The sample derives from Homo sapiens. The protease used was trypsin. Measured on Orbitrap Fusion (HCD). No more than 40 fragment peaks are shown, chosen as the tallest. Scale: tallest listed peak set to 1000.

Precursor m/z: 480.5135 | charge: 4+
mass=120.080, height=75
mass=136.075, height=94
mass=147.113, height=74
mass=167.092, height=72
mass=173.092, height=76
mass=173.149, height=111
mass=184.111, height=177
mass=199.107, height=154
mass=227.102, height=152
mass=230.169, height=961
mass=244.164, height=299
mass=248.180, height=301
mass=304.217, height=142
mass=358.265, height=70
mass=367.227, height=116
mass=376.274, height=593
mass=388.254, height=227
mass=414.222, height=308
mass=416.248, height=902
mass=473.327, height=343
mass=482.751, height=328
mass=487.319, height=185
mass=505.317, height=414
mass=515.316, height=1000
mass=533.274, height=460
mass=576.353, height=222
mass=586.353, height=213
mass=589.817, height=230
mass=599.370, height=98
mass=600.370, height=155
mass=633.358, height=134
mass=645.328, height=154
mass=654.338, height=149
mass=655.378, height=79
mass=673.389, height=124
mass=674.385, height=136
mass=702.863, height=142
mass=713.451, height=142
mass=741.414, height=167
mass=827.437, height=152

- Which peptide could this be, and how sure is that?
  (tmt)-WVPEITHH(cam)C(cam)PK(tmt) [probable]

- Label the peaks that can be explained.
  - y1, 376.274
- y2, 473.327
- y3, 633.358
- y4, 827.437
- y4(2+), 414.222
- y5(2+), 482.751
- y6(2+), 533.274
- y7(2+), 589.817
- y8(2+), 654.338
- y9(2+), 702.863
- b1, 416.248
- b2, 515.316
- b4, 741.414
- y1-H2O, 358.265
- y8-H2O(2+), 645.328
- a1, 388.254
- a2, 487.319
- PE-CO internal, 199.107
- PE internal, 227.102
- tag ion, 230.169